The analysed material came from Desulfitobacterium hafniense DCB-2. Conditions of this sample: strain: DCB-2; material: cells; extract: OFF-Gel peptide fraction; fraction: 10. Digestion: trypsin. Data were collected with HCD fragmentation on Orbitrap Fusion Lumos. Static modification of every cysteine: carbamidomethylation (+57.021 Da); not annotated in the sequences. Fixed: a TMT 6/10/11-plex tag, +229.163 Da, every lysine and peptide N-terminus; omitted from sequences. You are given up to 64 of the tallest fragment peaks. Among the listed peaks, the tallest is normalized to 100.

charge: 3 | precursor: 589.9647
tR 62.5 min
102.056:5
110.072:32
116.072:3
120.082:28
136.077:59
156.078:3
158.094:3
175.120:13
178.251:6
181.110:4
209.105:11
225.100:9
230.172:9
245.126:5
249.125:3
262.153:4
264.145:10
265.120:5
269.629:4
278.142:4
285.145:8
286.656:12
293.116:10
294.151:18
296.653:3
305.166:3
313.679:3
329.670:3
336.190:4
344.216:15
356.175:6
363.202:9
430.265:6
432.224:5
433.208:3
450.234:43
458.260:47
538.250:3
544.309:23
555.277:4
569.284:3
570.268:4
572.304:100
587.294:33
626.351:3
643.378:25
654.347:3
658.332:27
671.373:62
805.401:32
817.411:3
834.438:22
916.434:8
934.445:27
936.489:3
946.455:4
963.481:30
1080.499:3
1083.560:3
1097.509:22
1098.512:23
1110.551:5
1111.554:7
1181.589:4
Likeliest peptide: NNNVYEFAHSTSR
Posterior probability: 0.99
Monoisotopic mass: 1766.8539 Da
Precursor mass error: +10.4 ppm
Explained intensity: 92%
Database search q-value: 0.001
Source protein: FMN-binding domain protein (Dhaf_0025, B8FXY9)
Residues: 447-459
Organism: Desulfitobacterium hafniense
Measured neutral mass: 1766.872 Da
Order not fixed by the main ion series: none
Interpreted peaks: 102.06: imm E, 110.07: imm H, 120.08: imm F, 136.08: imm Y, 158.09: y1-NH3, 175.12: y1, 181.11: AH-CO internal, 209.11: AH internal, 225.10: HS internal, 230.17: cleaved tag, 245.13: y2-NH3, 262.15: y2, 265.12: YE-CO internal, 285.15: y5-H2O^2, 293.12: YE internal, 294.15: y5^2, 329.67: y6^2, 344.22: b1, 356.18: FAH internal, 363.20: y3, 430.27: a2, 432.22: y4-H2O, 433.21: y4-NH3, 450.23: y4, 458.26: b2, 544.31: a3, 555.28: b3-NH3, 569.28: y5-H2O, 570.27: y5-NH3, 572.30: b3, 587.29: y5, 643.38: a4, 654.35: b4-NH3, 658.33: y6, 671.37: b4, 805.40: y7, 817.41: b5-NH3, 834.44: b5, 916.43: y8-H2O, 934.45: y8, 946.46: b6-NH3, 963.48: b6, 1097.51: y9, 1098.51: y9 13C, 1110.55: b7, 1111.55: b7 13C, 1181.59: b8